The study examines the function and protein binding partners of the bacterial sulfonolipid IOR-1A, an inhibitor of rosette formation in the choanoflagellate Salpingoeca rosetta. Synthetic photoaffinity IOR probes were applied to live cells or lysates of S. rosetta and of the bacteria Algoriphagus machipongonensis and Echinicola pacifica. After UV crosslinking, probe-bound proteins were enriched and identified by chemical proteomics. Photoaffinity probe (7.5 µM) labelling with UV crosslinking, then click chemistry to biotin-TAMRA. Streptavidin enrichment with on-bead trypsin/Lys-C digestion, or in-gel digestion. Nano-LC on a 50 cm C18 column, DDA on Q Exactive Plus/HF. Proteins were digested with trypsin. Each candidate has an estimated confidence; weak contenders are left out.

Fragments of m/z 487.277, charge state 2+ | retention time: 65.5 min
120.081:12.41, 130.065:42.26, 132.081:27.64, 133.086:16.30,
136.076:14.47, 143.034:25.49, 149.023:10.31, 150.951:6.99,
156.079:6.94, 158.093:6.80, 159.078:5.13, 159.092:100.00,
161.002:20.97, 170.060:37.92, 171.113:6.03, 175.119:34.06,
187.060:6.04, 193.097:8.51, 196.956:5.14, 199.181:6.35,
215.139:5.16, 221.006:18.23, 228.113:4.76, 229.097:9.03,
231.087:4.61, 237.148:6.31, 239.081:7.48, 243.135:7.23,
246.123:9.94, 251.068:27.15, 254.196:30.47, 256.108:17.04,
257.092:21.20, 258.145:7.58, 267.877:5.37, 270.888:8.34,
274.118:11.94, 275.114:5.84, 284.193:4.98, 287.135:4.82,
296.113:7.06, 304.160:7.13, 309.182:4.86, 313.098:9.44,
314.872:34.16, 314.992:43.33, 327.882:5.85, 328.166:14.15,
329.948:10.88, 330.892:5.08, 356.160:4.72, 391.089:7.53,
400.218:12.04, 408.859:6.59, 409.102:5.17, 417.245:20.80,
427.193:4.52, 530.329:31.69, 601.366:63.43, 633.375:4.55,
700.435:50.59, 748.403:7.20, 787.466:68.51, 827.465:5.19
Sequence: WSVALLER - 0.99
Elemental formula: C45H72N12O12; Theoretical neutral mass: 972.5393 Da; Protein match: Alpha-1,4 glucan phosphorylase (PTSG_08531, F2UJY5); Protein positions: 430-437
Interpreted peaks:
y1-17: 158.093
W immonium: 159.092
internal-VA: 171.113
y1: 175.119
internal-LE-28: 215.139
internal-LE: 243.135
a2: 246.123
b2-18: 256.108
internal-SVA: 258.145
b2: 274.118
y2-17: 287.135
y2: 304.160
y3-17: 400.218
y3: 417.245
y4: 530.329
y5: 601.366
y6: 700.435
y7: 787.466